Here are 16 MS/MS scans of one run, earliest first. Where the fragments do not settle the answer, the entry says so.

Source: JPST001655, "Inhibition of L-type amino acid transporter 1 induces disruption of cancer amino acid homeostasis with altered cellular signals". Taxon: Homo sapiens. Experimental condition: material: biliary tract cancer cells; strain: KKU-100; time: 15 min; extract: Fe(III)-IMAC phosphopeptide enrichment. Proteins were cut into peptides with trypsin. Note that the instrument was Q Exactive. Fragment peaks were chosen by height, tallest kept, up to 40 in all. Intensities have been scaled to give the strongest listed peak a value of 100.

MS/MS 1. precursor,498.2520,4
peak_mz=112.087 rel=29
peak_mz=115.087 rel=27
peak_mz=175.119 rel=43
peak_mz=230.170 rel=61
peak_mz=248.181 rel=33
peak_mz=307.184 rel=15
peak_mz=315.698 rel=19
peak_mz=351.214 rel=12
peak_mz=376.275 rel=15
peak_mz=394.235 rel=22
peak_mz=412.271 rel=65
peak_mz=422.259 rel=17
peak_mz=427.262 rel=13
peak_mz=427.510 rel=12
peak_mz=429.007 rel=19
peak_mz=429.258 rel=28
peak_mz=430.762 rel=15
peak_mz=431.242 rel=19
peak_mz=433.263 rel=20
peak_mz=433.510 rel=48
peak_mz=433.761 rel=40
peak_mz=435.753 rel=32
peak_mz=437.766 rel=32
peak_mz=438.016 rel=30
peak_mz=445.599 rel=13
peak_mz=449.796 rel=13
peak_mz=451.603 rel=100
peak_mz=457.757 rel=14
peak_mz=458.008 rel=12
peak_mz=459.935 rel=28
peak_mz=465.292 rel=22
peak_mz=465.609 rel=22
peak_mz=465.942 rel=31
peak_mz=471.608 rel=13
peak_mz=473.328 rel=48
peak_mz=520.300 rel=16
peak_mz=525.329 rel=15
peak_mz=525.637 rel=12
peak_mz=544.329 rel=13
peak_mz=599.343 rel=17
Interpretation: (tmt)-S(ph)GM(ox)RSRS(ph)PPRPK(tmt) (uncertain); alternatively (tmt)-SGM(ox)RS(ph)RS(ph)PPRPK(tmt) (outside chance)
The site of the modification is ambiguous.
Matched peaks, taking the likeliest candidate: y5²⁺ (412.271), whole tag (230.170), y2 (473.328), R-NH3 immonium (112.087), y1 (376.275)

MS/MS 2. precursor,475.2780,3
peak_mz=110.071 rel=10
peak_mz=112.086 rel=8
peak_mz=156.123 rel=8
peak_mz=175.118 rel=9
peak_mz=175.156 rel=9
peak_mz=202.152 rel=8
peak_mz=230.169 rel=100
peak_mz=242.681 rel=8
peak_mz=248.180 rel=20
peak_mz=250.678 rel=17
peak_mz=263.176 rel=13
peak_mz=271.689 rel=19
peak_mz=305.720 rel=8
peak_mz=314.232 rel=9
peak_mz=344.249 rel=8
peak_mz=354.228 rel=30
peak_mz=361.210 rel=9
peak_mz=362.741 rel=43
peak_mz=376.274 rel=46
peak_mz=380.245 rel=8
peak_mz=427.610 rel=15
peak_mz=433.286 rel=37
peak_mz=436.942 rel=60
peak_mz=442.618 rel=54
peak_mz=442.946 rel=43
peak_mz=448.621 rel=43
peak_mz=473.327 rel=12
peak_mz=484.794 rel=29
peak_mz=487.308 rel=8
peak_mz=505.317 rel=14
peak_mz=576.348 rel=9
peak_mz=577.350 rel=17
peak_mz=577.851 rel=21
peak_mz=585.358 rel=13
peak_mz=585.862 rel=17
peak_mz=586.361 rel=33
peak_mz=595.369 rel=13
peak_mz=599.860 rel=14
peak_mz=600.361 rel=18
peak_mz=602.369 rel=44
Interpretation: (tmt)-RRLS(ph)PEK(tmt) (secure)
Molecular formula: C53[13C]8H109N16[15N]2O18P | Matched intensity: 39%
Matched peaks: whole tag (230.169), p-H3PO4³⁺ (442.618), y1 (376.274), y3 (602.369), b4-H3PO4²⁺ (362.741), b2²⁺ (271.689), y2 (505.317), b2-NH3²⁺ (263.176), R-NH3 immonium (112.086), y2-H2O (487.308)

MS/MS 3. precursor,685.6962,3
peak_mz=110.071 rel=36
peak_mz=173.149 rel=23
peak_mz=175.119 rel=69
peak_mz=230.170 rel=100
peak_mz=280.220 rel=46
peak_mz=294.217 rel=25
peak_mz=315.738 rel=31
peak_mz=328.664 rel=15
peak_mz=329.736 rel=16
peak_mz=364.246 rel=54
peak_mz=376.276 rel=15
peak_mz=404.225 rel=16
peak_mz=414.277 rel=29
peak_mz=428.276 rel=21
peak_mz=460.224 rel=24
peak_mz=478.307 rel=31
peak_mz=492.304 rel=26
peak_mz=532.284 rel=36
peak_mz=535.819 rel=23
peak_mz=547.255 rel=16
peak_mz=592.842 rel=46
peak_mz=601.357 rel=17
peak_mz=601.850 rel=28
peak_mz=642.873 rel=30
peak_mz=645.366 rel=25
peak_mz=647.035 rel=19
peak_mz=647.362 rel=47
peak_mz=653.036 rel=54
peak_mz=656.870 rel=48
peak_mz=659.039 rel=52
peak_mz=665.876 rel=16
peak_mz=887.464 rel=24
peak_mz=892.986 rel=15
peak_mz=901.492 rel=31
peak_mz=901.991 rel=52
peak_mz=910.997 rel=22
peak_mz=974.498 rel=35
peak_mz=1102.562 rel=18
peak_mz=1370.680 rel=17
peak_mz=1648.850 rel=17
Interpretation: (tmt)-K(tmt)AS(ph)QQSNQIQTQR (secure)
Molecular formula: C76[13C]8H146N25[15N]2O30P | Matched intensity: 52%
Matched peaks: whole tag (230.170), y1 (175.119), p-H3PO4³⁺ (653.036), b3-H3PO4²⁺ (364.246), b8-H3PO4²⁺ (656.870), b7-H3PO4²⁺ (592.842), y4 (532.284), y8 (974.498), b5-H3PO4²⁺ (492.304), b1²⁺ (294.217), y5 (645.366), y7 (887.464), b6-H3PO4²⁺ (535.819), b4-H3PO4²⁺ (428.276), y9 (1102.562), y12-H3PO4 (1370.680), y3 (404.225), b2²⁺ (329.736)

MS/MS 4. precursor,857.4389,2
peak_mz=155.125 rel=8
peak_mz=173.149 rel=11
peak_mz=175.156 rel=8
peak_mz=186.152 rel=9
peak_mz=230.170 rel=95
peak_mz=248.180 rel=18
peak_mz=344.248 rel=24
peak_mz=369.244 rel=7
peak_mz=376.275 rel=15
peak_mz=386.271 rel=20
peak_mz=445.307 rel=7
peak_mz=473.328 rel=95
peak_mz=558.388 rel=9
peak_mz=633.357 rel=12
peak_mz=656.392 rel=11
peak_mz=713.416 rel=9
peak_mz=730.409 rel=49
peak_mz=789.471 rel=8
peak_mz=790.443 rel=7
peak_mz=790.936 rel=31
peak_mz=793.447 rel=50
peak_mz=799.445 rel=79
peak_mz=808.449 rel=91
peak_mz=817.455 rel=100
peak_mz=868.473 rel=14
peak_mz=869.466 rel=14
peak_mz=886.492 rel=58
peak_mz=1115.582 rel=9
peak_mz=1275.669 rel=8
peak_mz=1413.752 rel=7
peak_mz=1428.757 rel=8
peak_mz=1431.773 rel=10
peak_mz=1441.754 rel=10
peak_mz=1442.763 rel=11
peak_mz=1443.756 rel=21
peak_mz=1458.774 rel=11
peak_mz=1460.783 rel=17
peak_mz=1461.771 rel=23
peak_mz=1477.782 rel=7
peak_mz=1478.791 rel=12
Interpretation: (tmt)-RSLSGSS(ph)PC(cam)PK(tmt) (uncertain); alternatively (tmt)-RSLSGS(ph)SPC(cam)PK(tmt) (outside chance)
The site of the modification is ambiguous.
Matched peaks, taking the likeliest candidate: y2 (473.328), whole tag (230.170), p-H3PO4²⁺ (808.449), b7-H3PO4 (886.492), y4 (730.409), b1 (386.271), y1 (376.275), y3 (633.357), b4-NH3 (656.392), a3 (558.388), b5-NH3 (713.416), a2 (445.307)

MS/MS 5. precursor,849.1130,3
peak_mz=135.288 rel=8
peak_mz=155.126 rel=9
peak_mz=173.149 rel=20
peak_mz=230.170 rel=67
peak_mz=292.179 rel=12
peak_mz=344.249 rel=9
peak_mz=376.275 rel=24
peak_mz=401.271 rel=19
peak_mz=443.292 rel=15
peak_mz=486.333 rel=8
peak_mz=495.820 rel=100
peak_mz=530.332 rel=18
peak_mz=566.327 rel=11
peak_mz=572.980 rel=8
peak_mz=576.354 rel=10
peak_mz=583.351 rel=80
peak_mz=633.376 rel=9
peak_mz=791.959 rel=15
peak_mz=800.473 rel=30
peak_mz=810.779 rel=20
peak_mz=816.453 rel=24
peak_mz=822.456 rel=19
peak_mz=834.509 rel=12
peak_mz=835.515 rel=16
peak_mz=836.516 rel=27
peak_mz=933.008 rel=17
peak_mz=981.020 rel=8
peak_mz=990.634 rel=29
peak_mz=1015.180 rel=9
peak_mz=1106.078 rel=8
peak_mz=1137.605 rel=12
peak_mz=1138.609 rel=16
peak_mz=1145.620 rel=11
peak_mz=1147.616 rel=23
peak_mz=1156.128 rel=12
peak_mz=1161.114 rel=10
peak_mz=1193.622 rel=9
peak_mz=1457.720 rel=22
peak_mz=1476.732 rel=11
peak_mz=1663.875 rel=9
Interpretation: (tmt)-GRAS(ph)PGGVSTSSSDGK(tmt)AEK(tmt) (probable)
Molecular formula: C94[13C]12H181N27[15N]3O39P | Matched intensity: 51%
Matched peaks: y5²⁺ (495.820), b4-H3PO4 (583.351), whole tag (230.170), y5 (990.634), p-H3PO4³⁺ (816.453), y1 (376.275), b14-H3PO4 (1457.720), y15²⁺ (933.008), b2 (443.292), b4-H3PO4²⁺ (292.179), y3 (576.354), a3 (486.333)

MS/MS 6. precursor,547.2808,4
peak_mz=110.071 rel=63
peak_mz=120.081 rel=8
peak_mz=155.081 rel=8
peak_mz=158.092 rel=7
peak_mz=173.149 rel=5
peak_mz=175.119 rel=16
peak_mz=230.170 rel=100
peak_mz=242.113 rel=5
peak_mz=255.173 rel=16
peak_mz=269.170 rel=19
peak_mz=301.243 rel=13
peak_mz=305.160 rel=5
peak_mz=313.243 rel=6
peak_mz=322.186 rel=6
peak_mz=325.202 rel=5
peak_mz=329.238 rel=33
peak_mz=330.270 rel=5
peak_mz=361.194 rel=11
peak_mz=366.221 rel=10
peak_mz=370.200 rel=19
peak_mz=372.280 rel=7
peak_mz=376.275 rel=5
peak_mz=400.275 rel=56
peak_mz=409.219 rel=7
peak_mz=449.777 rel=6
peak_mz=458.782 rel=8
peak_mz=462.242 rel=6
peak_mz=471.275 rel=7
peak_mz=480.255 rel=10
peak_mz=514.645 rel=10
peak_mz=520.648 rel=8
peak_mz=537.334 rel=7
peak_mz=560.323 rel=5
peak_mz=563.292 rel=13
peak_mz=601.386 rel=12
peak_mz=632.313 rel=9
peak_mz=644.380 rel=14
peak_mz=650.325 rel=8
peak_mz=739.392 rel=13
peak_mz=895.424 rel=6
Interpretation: (tmt)-VAHSDK(tmt)PGSTST(ph)ASFR (favoured); alternatively (tmt)-VAHSDK(tmt)PGSTS(ph)TASFR (outside chance)
The site of the modification is ambiguous.
Matched peaks, taking the likeliest candidate: whole tag (230.170), H immonium (110.071), b2 (400.275), b1 (329.238), b3²⁺ (269.170), b5²⁺ (370.200), y1 (175.119), y5-H3PO4 (563.292), a1 (301.243), b5 (739.392), b5-H2O²⁺ (361.194), y4 (480.255), b6³⁺ (366.221), y6-H3PO4 (650.325), int. PG (155.081), F immonium (120.081), y1-NH3 (158.092), a2 (372.280), b3 (537.334), y3 (409.219), y4-H2O (462.242), y9-H3PO4 (895.424), y2 (322.186), int. SDK(tmt) (560.323), y2-NH3 (305.160), int. PGS (242.113)

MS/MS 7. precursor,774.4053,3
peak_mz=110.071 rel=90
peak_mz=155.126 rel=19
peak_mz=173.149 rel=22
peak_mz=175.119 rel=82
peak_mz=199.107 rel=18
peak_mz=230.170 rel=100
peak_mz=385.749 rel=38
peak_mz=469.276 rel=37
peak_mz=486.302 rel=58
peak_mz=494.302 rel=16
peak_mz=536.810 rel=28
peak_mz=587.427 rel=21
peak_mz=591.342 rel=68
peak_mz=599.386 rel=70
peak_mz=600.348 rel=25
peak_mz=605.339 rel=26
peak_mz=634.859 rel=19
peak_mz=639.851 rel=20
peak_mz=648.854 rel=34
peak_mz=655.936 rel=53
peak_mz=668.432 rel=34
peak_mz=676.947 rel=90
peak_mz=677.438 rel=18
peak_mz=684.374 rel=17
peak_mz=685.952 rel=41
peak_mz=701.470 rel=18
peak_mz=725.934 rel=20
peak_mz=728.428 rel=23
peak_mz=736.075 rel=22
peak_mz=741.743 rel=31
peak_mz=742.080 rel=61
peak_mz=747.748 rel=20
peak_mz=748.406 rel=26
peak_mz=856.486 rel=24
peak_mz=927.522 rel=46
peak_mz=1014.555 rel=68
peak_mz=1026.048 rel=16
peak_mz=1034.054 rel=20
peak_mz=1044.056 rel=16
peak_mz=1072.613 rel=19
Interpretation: (tmt)-K(tmt)NS(ph)TGSGHSAQELPTIR (probable)
Molecular formula: C89[13C]8H164N27[15N]2O34P | Matched intensity: 63%
Matched peaks: whole tag (230.170), H immonium (110.071), y1 (175.119), y5 (599.386), y9 (1014.555), p-H3PO4³⁺ isotope (742.080), y4 (486.302), y8 (927.522), b3-H3PO4²⁺ (385.749), y4-NH3 (469.276), b9-H3PO4²⁺ (648.854), p-H3PO4³⁺ (741.743), b7-H3PO4²⁺ (536.810), b8-H3PO4²⁺ (605.339), b11-H3PO4²⁺ (748.406), y7 (856.486), y6 (728.428), b1 (587.427), b7-H3PO4 (1072.613), int. PT (199.107), b2 (701.470), b10-H3PO4²⁺ (684.374)

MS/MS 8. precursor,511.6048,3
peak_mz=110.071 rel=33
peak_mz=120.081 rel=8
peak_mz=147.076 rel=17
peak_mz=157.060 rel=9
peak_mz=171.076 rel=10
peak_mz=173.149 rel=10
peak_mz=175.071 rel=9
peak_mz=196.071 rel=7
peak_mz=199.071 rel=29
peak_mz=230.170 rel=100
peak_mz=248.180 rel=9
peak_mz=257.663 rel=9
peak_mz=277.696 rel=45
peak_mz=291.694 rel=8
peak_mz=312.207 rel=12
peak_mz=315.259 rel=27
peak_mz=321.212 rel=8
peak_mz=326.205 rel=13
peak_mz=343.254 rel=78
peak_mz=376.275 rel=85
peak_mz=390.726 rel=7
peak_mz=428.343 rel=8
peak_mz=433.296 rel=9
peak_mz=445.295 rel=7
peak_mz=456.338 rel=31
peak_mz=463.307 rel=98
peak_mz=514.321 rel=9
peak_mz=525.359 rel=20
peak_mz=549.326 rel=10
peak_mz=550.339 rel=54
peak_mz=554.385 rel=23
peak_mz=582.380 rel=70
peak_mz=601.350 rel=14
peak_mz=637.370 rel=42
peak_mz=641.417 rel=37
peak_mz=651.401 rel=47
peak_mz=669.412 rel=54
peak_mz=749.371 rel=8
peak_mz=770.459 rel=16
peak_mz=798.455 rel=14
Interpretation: (tmt)-LLS(ph)GSESSSK(tmt) (secure)
Molecular formula: C56[13C]8H112N13[15N]2O25P | Matched intensity: 66%
Matched peaks: whole tag (230.170), y2 (463.307), y1 (376.275), b1 (343.254), b4-H3PO4 (582.380), b5-H3PO4 (669.412), y3 (550.339), y4 (637.370), b2 (456.338), a1 (315.259), b3-H3PO4 (525.359), int. SS-CO (147.076), b6-H3PO4 (798.455), int. SS-H2O (157.060), int. SS (175.071), a2 (428.343), b5-H2O (749.371), y2-H2O (445.295)

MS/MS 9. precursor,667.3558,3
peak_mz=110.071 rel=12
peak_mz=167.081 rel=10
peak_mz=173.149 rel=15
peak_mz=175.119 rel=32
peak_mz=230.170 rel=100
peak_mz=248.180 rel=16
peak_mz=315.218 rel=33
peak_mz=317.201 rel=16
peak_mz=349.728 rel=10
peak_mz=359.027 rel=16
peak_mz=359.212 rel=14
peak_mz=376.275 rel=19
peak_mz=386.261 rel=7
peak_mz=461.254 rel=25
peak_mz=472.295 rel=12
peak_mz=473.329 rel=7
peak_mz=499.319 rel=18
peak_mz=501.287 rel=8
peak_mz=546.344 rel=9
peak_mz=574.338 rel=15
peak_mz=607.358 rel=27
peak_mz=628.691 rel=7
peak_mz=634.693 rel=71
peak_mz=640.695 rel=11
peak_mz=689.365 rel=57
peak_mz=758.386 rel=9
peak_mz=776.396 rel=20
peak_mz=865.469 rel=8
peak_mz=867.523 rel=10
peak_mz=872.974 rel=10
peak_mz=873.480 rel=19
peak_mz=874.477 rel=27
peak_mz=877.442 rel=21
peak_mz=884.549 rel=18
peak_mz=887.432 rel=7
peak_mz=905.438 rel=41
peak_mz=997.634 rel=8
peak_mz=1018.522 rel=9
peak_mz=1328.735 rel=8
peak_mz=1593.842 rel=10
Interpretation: (tmt)-SGSLDSELSVS(ph)PK(tmt)R (probable)
Molecular formula: C76[13C]8H145N20[15N]2O31P | Matched intensity: 70%
Matched peaks: whole tag (230.170), p-H3PO4³⁺ (634.693), b5 (689.365), b7 (905.438), y3²⁺ (315.218), y1 (175.119), y9-H3PO4²⁺ (607.358), b3 (461.254), a7 (877.442), b6 (776.396), y6-H3PO4 (884.549), y7-H3PO4²⁺ (499.319), b1 (317.201), b4 (574.338), y4-H3PO4²⁺ (349.728), a4 (546.344), b6-H2O (758.386), b8 (1018.522), y7-H3PO4 (997.634), y10-H3PO4 (1328.735), b7-H2O (887.432)

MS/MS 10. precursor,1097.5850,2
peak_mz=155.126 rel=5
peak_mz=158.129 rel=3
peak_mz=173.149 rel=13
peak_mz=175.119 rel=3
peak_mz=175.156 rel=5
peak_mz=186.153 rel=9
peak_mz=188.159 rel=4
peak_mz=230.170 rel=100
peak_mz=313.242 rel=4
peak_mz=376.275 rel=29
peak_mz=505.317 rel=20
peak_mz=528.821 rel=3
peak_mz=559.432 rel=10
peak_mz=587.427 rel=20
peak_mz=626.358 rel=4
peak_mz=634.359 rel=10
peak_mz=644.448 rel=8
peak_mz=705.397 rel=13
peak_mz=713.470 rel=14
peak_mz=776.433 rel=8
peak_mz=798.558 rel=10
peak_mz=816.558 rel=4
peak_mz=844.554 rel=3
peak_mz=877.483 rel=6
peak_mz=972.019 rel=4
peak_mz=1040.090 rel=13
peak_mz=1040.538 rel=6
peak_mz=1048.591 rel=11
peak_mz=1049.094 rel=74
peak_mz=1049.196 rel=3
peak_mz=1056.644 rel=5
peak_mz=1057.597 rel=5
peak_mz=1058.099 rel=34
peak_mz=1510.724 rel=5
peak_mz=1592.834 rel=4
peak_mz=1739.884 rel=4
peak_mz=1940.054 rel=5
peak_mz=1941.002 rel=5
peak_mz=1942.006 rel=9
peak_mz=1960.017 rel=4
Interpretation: (tmt)-K(tmt)GSIT(ph)EYTAAEEK(tmt) (uncertain); alternatively (tmt)-K(tmt)GS(ph)ITEYTAAEEK(tmt) (uncertain)
The site of the modification is ambiguous.
Matched peaks, taking the likeliest candidate: whole tag (230.170), y1 (376.275), y2 (505.317), b1 (587.427), b3-H2O (713.470), y4 (705.397), p-H3PO4²⁺ (1048.591), a1 (559.432), y3 (634.359), y5 (776.433), b2 (644.448), y6 (877.483), y7 (1040.538), b6-H3PO4 (1056.644), b6-H3PO4²⁺ (528.821)

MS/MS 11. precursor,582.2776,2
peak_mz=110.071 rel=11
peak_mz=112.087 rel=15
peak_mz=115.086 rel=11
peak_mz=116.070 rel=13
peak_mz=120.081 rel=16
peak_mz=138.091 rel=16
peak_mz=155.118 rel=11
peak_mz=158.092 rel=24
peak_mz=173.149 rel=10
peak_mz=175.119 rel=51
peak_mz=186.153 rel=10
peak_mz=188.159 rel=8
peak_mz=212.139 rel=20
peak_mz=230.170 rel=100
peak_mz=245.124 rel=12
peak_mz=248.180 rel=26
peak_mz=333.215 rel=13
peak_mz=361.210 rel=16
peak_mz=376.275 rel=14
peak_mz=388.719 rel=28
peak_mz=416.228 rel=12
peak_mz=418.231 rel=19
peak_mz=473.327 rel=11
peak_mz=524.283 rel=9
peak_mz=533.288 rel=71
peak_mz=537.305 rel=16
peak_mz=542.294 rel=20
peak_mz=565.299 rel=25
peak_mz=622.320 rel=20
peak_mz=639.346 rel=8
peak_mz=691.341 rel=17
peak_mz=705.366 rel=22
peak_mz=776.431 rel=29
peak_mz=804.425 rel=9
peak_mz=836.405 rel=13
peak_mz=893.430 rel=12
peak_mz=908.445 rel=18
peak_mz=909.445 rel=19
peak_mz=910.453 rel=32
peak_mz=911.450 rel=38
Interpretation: (tmt)-MGFGS(ph)ISR (probable); alternatively (tmt)-MGFGSIS(ph)R (outside chance)
The site of the modification is ambiguous.
Molecular formula: C44[13C]4H80N12[15N]O16PS | Matched intensity: 53%
Matched peaks, taking the likeliest candidate: whole tag (230.170), p-H3PO4²⁺ (533.288), y1 (175.119), b3 (565.299), y1-NH3 (158.092), y7-H3PO4 (705.366), b4 (622.320), b2 (418.231), b5-H3PO4 (691.341), a3 (537.305), b1 (361.210), F immonium (120.081), R-NH3 immonium (112.087), a1 (333.215), y2-NH3 (245.124), b6-H3PO4 (804.425)

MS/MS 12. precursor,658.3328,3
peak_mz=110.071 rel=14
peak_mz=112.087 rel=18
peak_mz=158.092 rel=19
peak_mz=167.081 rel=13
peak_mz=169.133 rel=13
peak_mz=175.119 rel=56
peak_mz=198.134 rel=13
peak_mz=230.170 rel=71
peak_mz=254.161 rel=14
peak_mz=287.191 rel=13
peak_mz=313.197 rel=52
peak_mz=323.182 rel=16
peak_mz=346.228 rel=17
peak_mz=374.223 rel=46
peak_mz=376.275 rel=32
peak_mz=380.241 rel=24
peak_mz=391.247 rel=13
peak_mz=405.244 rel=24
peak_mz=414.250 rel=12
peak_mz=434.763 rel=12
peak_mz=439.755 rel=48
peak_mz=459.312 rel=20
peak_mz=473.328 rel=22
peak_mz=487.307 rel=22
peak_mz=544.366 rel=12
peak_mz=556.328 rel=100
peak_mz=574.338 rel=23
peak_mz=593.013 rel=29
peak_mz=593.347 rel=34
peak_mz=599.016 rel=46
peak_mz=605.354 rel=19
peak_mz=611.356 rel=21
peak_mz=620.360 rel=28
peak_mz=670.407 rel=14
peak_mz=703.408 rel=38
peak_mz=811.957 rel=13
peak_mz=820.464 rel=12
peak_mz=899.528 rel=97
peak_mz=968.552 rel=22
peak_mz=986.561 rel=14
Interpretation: (tmt)-GSLS(ph)PRS(ph)PVSSLQIR (secure)
Molecular formula: C75[13C]4H140N23[15N]O30P2 | Matched intensity: 53%
Matched peaks: b4-H3PO4 (556.328), y8 (899.528), whole tag (230.170), y1 (175.119), b2 (374.223), y6 (703.408), b6-H3PO4²⁺ (405.244), y9-H3PO4 (968.552), b3 (487.307), y11-H3PO4²⁺ (611.356), a3 (459.312), y1-NH3 (158.092), R-NH3 immonium (112.087), a2 (346.228), int. PR (254.161), b1 (287.191)

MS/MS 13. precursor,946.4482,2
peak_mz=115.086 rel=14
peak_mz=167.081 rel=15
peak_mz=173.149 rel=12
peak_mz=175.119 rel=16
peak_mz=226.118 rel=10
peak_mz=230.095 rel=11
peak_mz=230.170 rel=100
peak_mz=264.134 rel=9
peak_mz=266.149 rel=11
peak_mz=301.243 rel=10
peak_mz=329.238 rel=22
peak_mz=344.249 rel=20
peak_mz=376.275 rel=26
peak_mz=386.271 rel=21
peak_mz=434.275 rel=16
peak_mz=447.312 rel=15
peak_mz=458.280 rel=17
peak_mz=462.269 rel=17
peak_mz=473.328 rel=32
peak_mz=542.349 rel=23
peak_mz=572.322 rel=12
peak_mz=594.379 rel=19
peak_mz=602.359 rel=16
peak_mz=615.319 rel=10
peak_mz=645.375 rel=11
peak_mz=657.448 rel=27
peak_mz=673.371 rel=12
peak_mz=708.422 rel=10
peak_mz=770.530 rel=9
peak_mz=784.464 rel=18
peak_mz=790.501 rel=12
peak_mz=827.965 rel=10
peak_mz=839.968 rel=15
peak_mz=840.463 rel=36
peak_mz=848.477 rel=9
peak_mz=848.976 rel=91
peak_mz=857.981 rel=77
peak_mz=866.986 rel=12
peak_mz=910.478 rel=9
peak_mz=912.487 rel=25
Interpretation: (tmt)-RFS(ph)LS(ph)PSLGPQASR (probable)
Molecular formula: C73[13C]4H129N22[15N]O28P2 | Matched intensity: 22%
Matched peaks: whole tag (230.170), y9 (912.487), b1 (386.271), y1 (175.119), b3-H3PO4 (602.359), y6 (615.319)

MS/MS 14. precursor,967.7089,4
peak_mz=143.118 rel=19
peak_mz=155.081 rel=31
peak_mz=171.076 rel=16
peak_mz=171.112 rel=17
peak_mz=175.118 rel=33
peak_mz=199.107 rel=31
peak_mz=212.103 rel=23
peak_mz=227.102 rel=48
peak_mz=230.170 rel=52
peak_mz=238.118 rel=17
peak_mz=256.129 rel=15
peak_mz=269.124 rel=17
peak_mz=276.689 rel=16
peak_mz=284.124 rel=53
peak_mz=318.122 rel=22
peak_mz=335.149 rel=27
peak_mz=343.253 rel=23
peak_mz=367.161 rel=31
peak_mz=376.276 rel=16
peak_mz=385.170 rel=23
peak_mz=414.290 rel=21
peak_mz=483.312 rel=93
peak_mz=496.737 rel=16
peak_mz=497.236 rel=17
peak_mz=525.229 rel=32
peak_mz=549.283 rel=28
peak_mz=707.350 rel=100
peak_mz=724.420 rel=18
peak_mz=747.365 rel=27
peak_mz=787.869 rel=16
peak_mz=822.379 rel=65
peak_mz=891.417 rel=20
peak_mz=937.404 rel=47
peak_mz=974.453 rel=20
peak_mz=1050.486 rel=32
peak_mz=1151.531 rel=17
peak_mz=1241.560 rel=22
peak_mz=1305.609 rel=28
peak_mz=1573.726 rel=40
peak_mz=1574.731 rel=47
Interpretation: (tmt)-LAS(ph)PSGSTSSGLEVVAPEGTSAPGGGPGTLDDSATIC(cam)R (probable)
Molecular formula: C154[13C]4H261N43[15N]O64PS | Matched intensity: 85%
Matched peaks: y6 (707.350), b3-H3PO4 (483.312), y7 (822.379), int. PEG (284.124), whole tag (230.170), int. PE (227.102), y8 (937.404), y16 isotope (1574.731), y16 (1573.726), y1 (175.118), y9 (1050.486), int. PE-CO (199.107), int. PG (155.081), y12 (1305.609), y4 (549.283), b5-H2O (747.365), y2 (335.149), int. PEGT (385.170), int. PGG (212.103), b1 (343.253), y2-NH3 (318.122), b11 (1241.560), b2 (414.290), b7-H2O (891.417), int. GL-CO (143.118), b6-H3PO4 (724.420), int. GL (171.112), int. SAP-H2O (238.118), y10 (1151.531), int. PGGG (269.124), int. SAP (256.129)

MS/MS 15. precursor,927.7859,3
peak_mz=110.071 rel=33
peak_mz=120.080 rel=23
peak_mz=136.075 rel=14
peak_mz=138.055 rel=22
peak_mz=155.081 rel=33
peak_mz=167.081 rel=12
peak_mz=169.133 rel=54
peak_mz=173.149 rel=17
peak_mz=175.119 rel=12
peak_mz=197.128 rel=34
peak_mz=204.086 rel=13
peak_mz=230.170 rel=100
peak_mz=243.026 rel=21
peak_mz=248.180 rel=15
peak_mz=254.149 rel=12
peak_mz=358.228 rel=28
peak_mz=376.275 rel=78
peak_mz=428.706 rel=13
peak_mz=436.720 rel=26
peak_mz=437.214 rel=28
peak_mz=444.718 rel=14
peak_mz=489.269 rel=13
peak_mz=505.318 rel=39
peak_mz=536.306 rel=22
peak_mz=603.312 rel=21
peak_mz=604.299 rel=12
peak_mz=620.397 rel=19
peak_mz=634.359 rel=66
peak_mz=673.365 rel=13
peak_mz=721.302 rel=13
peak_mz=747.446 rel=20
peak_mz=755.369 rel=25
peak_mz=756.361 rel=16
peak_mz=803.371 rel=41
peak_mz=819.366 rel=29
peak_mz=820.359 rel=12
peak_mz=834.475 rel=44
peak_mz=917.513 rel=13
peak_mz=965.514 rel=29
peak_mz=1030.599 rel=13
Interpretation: (tmt)-QMNM(ox)S(ph)PPPGNAGPVIMSIEEK(tmt) (probable); alternatively (tmt)-QMNMS(ph)PPPGNAGPVIM(ox)SIEEK(tmt) (outside chance)
The site of the modification is ambiguous.
Molecular formula: C110[13C]8H196N27[15N]2O39PS3 | Matched intensity: 48%
Matched peaks, taking the likeliest candidate: whole tag (230.170), y1 (376.275), y3 (634.359), y5 (834.475), y2 (505.318), b5-H3PO4 (819.366), y6 (965.514), b1 (358.228), int. PPGNA (437.214), b3 (603.312), y4 (747.446), b2 (489.269), int. GPV (254.149)

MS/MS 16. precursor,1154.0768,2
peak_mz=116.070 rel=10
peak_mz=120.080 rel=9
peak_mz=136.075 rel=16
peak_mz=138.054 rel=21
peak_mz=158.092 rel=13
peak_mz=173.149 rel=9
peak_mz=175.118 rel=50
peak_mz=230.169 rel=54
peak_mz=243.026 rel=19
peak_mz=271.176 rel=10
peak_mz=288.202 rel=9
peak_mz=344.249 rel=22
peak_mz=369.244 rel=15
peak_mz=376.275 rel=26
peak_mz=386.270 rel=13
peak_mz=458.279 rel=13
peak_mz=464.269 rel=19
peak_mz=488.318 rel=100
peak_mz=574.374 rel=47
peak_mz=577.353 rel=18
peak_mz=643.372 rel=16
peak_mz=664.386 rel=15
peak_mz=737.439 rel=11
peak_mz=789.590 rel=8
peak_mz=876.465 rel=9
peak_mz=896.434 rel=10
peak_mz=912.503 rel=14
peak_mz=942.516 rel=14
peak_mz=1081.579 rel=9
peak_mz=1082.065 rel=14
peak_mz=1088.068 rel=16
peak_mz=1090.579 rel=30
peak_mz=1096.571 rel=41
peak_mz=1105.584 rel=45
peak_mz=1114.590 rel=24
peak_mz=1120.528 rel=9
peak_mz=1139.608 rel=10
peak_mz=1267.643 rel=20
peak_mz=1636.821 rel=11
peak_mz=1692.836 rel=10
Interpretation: (tmt)-RTSS(ph)IADEGTYTLDSILR (uncertain); alternatively (tmt)-RTS(ph)SIADEGTYTLDSILR (outside chance); alternatively (tmt)-RT(ph)SSIADEGTYTLDSILR (outside chance)
The site of the modification is ambiguous.
Matched peaks, taking the likeliest candidate: y4 (488.318), whole tag (230.169), y1 (175.118), y11 (1267.643), b4-H3PO4 (643.372), Y immonium (136.075), b7-H3PO4 (942.516), b1 (386.270), y1-NH3 (158.092), y2-NH3 (271.176), y2 (288.202), y9 (1081.579)